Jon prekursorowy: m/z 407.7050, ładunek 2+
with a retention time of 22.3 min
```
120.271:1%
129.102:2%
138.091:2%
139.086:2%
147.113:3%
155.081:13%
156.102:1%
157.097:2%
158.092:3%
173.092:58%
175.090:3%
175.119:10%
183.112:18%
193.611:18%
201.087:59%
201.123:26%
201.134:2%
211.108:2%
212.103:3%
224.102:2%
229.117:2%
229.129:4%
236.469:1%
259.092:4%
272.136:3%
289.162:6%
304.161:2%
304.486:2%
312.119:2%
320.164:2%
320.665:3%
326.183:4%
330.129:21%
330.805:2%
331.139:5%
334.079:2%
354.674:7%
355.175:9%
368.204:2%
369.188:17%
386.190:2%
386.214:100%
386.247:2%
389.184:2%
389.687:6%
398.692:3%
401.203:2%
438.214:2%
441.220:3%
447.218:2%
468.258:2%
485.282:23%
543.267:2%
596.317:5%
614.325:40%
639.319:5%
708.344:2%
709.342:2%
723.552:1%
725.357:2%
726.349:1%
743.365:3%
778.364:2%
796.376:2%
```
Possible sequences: {"AEEVPGGR": "high"}
Chemical formula: C33H55N11O13 | Precursor error: -3.2 ppm | Explained intensity: 78% | Cleavages seen: 6 of 7 | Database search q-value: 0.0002 | Protein's organism: Marchantia polymorpha
Peaks accounted for:
155.081: int(PG)
158.092: y1-NH3
173.092: a2
175.119: y1
193.611: y4^2
201.087: b2
201.123: int(EV-CO)
211.108: int(EV-H2O)
212.103: int(PGG)
229.117: int(EV)
259.092: int(EE)
272.136: y3-NH3
289.162: y3
312.119: b3-H2O
330.129: b3
368.204: y4-H2O
369.188: y4-NH3
386.214: y4
468.258: y5-NH3
485.282: y5
596.317: y6-H2O
614.325: y6
725.357: y7-H2O
743.365: y7

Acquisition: The sample originates from Marchantia polymorpha. Cleaved with trypsin. Precursors were fragmented using HCD; instrument: Orbitrap Exploris 480.